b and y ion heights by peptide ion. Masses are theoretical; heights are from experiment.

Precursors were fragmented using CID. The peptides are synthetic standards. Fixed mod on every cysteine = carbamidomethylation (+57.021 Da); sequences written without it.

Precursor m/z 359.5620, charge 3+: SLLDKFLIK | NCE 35
Masse 147.11 Int. 2 "y1"
Masse 201.12 Int. 16 "b2"
Masse 260.20 Int. 3 "y2"
Masse 314.21 Int. 1 "b3"
Masse 324.73 Int. 2 "y5(2+)"
Masse 373.28 Int. 2 "y3"
Masse 382.24 Int. 6 "y6(2+)"
Masse 438.78 Int. 100 "y7(2+)"
Masse 495.32 Int. 4 "y8(2+)"

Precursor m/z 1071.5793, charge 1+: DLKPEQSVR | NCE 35
Masse 489.28 Int. 10 "y4"
Masse 715.37 Int. 6 "y6"
Masse 843.47 Int. 3 "y7"
Masse 897.47 Int. 4 "b8"
Masse 956.55 Int. 100 "y8"

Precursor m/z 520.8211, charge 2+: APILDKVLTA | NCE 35
Masse 169.10 Int. 15 "b2"
Masse 191.10 Int. 37 "y2"
Masse 266.18 Int. 9 "y5(2+)"
Masse 282.18 Int. 29 "b3"
Masse 304.19 Int. 5 "y3"
Masse 319.70 Int. 5 "b6(2+)"
Masse 369.23 Int. 3 "b7(2+)"
Masse 380.23 Int. 1 "y7(2+)"
Masse 395.27 Int. 39 "b4"
Masse 403.26 Int. 25 "y4"
Masse 425.77 Int. 11 "b8(2+)"
Masse 436.78 Int. 32 "y8(2+)"
Masse 476.30 Int. 63 "b9(2+)"
Masse 485.30 Int. 100 "y9(2+)"
Masse 510.29 Int. 24 "b5"
Masse 531.35 Int. 10 "y5"
Masse 638.39 Int. 28 "b6"
Masse 646.38 Int. 81 "y6"
Masse 737.46 Int. 18 "b7"
Masse 759.46 Int. 84 "y7"
Masse 850.54 Int. 77 "b8"
Masse 872.55 Int. 43 "y8"
Masse 951.59 Int. 6 "b9"

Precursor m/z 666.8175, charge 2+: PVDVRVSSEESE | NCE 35
Masse 197.13 Int. 2 "b2"
Masse 235.09 Int. 14 "y2"
Masse 312.16 Int. 15 "b3"
Masse 364.14 Int. 6 "y3"
Masse 377.22 Int. 2 "b7(2+)"
Masse 411.22 Int. 5 "b4"
Masse 420.73 Int. 1 "b8(2+)"
Masse 485.25 Int. 17 "b9(2+)"
Masse 493.18 Int. 7 "y4"
Masse 549.77 Int. 42 "b10(2+)"
Masse 567.32 Int. 25 "b5"
Masse 568.76 Int. 8 "y10(2+)"
Masse 580.21 Int. 12 "y5"
Masse 593.29 Int. 100 "b11(2+)"
Masse 618.29 Int. 6 "y11(2+)"
Masse 753.43 Int. 40 "b7"
Masse 766.31 Int. 11 "y7"
Masse 840.46 Int. 20 "b8"
Masse 922.41 Int. 15 "y8"
Masse 969.50 Int. 31 "b9"
Masse 1021.48 Int. 22 "y9"
Masse 1098.54 Int. 49 "b10"
Masse 1136.51 Int. 44 "y10"
Masse 1185.57 Int. 12 "b11"
Masse 1235.57 Int. 5 "y11"

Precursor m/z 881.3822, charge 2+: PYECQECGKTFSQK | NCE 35
Masse 261.12 Int. 9 "b2"
Masse 275.17 Int. 4 "y2"
Masse 362.20 Int. 41 "y3"
Masse 390.17 Int. 46 "b3"
Masse 478.24 Int. 2 "y8(2+)"
Masse 509.27 Int. 34 "y4"
Masse 542.76 Int. 1 "y9(2+)"
Masse 550.20 Int. 29 "b4"
Masse 576.73 Int. 4 "b9(2+)"
Masse 606.79 Int. 3 "y10(2+)"
Masse 610.32 Int. 91 "y5"
Masse 627.25 Int. 2 "b10(2+)"
Masse 678.26 Int. 52 "b5"
Masse 686.80 Int. 35 "y11(2+)"
Masse 700.78 Int. 2 "b11(2+)"
Masse 738.41 Int. 19 "y6"
Masse 744.30 Int. 3 "b12(2+)"
Masse 751.32 Int. 90 "y12(2+)"
Masse 795.44 Int. 73 "y7"
Masse 807.30 Int. 63 "b6"
Masse 808.33 Int. 89 "b13(2+)"
Masse 832.86 Int. 62 "y13(2+)"
Masse 955.47 Int. 100 "y8"
Masse 967.33 Int. 33 "b7"
Masse 1024.35 Int. 16 "b8"
Masse 1084.51 Int. 73 "y9"
Masse 1152.44 Int. 62 "b9"
Masse 1212.57 Int. 26 "y10"
Masse 1253.49 Int. 24 "b10"
Masse 1372.60 Int. 73 "y11"
Masse 1400.56 Int. 47 "b11"
Masse 1487.59 Int. 26 "b12"
Masse 1501.64 Int. 21 "y12"
Masse 1615.65 Int. 10 "b13"
Masse 1664.70 Int. 2 "y13"

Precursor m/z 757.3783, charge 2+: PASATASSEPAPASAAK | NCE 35
Masse 256.13 Int. 4 "b3"
Masse 289.19 Int. 2 "y3"
Masse 327.17 Int. 5 "b4"
Masse 376.22 Int. 4 "y4"
Masse 428.21 Int. 6 "b5"
Masse 464.74 Int. 2 "y10(2+)"
Masse 499.25 Int. 10 "b6"
Masse 544.31 Int. 25 "y6"
Masse 586.28 Int. 6 "b7"
Masse 615.35 Int. 3 "y7"
Masse 673.32 Int. 5 "b8"
Masse 708.85 Int. 1 "y16(2+)"
Masse 712.40 Int. 100 "y8"
Masse 802.36 Int. 22 "b9"
Masse 841.44 Int. 21 "y9"
Masse 899.41 Int. 1 "b10"
Masse 928.47 Int. 33 "y10"
Masse 970.45 Int. 11 "b11"
Masse 1015.51 Int. 54 "y11"
Masse 1086.54 Int. 29 "y12"
Masse 1138.54 Int. 3 "b13"
Masse 1187.59 Int. 17 "y13"
Masse 1225.57 Int. 2 "b14"
Masse 1258.63 Int. 4 "y14"
Masse 1296.61 Int. 3 "b15"
Masse 1345.66 Int. 5 "y15"
Masse 1367.64 Int. 3 "b16"

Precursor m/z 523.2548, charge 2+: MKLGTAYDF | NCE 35
Masse 166.09 Int. 14 "y1"
Masse 215.63 Int. 16 "b4(2+)"
Masse 260.14 Int. 31 "b2"
Masse 281.11 Int. 27 "y2"
Masse 301.67 Int. 2 "b6(2+)"
Masse 373.23 Int. 10 "b3"
Masse 383.20 Int. 2 "b7(2+)"
Masse 430.25 Int. 20 "b4"
Masse 440.72 Int. 38 "b8(2+)"
Masse 444.18 Int. 12 "y3"
Masse 457.73 Int. 8 "y8(2+)"
Masse 515.21 Int. 60 "y4"
Masse 531.30 Int. 6 "b5"
Masse 602.33 Int. 19 "b6"
Masse 616.26 Int. 10 "y5"
Masse 673.28 Int. 12 "y6"
Masse 765.40 Int. 40 "b7"
Masse 786.37 Int. 100 "y7"
Masse 880.42 Int. 58 "b8"
Masse 914.46 Int. 28 "y8"